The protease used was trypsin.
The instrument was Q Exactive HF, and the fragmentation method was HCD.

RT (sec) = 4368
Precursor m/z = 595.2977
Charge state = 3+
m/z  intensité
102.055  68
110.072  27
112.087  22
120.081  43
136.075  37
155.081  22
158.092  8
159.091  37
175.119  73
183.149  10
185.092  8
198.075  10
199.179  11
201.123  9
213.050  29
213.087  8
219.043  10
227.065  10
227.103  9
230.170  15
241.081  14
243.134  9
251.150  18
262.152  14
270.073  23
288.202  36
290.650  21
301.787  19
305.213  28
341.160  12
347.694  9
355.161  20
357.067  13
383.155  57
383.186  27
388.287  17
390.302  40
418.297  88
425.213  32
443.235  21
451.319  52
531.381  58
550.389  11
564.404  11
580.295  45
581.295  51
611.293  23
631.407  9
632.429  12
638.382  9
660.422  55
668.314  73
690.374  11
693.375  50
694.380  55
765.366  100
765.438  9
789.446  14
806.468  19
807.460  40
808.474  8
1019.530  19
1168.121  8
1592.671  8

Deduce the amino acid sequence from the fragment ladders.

Charge 3+ and m/z 595.2977 put the neutral mass of the precursor at 1782.871 Da.

In the y series, reading runs from the C-terminus and begins at water plus a proton (19.018):
y1 175.119: +156.101 = R
y2 262.152: +87.033 = S
y3 425.213: +163.061 = Y
y4 611.293: +186.080 = W
y5 668.314: +57.021 = G
y6 765.366: +97.052 = P
Subtract the last y ion from the whole peptide (MH+): 1018.51 = unidentified residues

The b series is read from the N-terminus and starts from a proton (1.007):
b1 418.297: +417.290 = L/I with the terminal +304.21
b2 531.381: +113.084 = L/I
b3 660.422: +129.041 = E

b 660.422 plus y 765.366 differs from the neutral mass plus two protons by 359.10 = unidentified residues

So far the sequence reads (+304.21)-LLE[359.10 Da]PGWYSR, with masses in place of the unread parts. I and L are not distinguished.

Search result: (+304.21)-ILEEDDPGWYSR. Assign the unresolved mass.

359.10 Da is EDD, whose residues add up to 359.096.
Its calculated mass is 1782.875 Da, and the precursor gives 1782.871.

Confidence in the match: 99%
Fragment annotation: y6 765.366, b1 418.297, y5 668.314, y1 175.119, E immonium 102.055, b2 531.381, b3 660.422, a1 390.302, W immonium 159.091, Y immonium 136.075, y3 425.213, tag ion 305.213, y6^2+ 383.186, y4 611.293, internal PG 155.081, R-NH3 immonium 112.087, y2 262.152, internal PGW 341.160, a3 632.429, internal LE 243.134, y1-NH3 158.092, internal DP-CO 185.092, internal DP 213.087